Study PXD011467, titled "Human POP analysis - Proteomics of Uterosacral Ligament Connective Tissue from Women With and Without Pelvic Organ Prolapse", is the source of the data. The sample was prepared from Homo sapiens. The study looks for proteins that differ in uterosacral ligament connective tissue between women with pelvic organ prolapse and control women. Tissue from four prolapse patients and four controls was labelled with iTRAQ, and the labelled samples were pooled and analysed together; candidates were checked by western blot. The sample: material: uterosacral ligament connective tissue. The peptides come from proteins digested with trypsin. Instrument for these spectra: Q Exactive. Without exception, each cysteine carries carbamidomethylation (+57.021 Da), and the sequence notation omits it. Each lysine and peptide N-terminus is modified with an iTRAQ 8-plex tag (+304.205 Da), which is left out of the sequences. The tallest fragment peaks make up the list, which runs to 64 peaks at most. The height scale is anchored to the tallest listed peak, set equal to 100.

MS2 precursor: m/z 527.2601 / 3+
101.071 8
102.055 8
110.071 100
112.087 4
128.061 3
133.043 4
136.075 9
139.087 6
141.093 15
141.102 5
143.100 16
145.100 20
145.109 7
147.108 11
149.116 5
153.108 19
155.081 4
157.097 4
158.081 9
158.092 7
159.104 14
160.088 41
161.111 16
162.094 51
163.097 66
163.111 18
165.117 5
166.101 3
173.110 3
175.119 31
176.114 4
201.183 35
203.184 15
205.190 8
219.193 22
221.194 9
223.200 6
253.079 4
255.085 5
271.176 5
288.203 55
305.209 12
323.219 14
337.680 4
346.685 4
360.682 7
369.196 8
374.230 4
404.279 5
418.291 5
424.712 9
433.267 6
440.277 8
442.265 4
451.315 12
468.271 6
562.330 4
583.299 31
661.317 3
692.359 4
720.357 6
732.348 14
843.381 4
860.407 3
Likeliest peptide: YDHQAEEDLR
Conf.: very high
Modifications: only the fixed ones | Elemental formula: C60[13C]7H102N19[15N]O24 | Precursor mass error: +0.2 ppm | Backbone bonds with an ion: 7 of 9 | Species: Homo sapiens | Order not shown by the fragments: E6-D8
Fragment ions: {"101.071": "Imm-Q", "102.055": "Imm-E", "110.071": "Imm-H", "112.087": "Imm-R-NH3", "136.075": "Imm-Y", "158.092": "y1-NH3", "175.119": "y1", "271.176": "y2-NH3", "288.203": "y2", "305.209": "whole tag", "360.682": "b3^2", "424.712": "b4^2", "440.277": "a1", "468.271": "b1", "583.299": "b2", "661.317": "y5", "692.359": "a3", "720.357": "b3", "732.348": "y6", "843.381": "y7-NH3", "860.407": "y7"}